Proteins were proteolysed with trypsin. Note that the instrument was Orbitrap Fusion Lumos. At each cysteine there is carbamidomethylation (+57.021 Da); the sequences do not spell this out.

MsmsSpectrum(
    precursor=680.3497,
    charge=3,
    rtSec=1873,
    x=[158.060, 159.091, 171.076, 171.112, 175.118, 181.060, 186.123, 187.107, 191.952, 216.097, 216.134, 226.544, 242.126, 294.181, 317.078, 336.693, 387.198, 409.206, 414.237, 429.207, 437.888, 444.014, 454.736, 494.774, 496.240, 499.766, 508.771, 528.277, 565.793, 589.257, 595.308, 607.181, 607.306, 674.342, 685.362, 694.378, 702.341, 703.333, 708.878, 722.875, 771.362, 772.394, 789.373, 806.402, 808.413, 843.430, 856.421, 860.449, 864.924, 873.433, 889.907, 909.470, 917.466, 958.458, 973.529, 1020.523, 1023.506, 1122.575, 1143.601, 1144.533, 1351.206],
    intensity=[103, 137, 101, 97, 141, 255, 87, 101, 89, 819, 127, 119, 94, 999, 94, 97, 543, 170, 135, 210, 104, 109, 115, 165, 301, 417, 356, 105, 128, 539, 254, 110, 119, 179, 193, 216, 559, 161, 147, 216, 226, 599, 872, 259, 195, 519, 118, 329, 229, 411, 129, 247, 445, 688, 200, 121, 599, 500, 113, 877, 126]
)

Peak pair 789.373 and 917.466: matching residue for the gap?
It works out to 128.093, which fits lysine (K) (residue mass 128.095).

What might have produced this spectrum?
  RTESDLSKVNTNVVSDFK (99%)

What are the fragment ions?
y2 (294.181), y3 (409.206), y4 (496.240), y5 (595.308), y6 (694.378), y7 (808.413), y8 (909.470), y9 (1023.506), y10 (1122.575), b3 (387.198), b5 (589.257), b6 (702.341), b7 (789.373), b8 (917.466), b9^2+ (508.771), b10^2+ (565.793), b13^2+ (722.875), b16^2+ (873.433), b7-H2O (771.362), b9-H2O^2+ (499.766), b11-H2O^2+ (607.306), b16-NH3^2+ (864.924), precursor-H2O^3+ (674.342), int VS (187.107), int SK (216.134), int TNVV (414.237), int VNTN (429.207)
Further peaks fit a co-eluting peptide: SQWDASGQIPDR [z=2] - y1 (175.118), b2 (216.097), y6 (685.362), y7 (772.394), y8 (843.430), y9 (958.458), y10 (1144.533)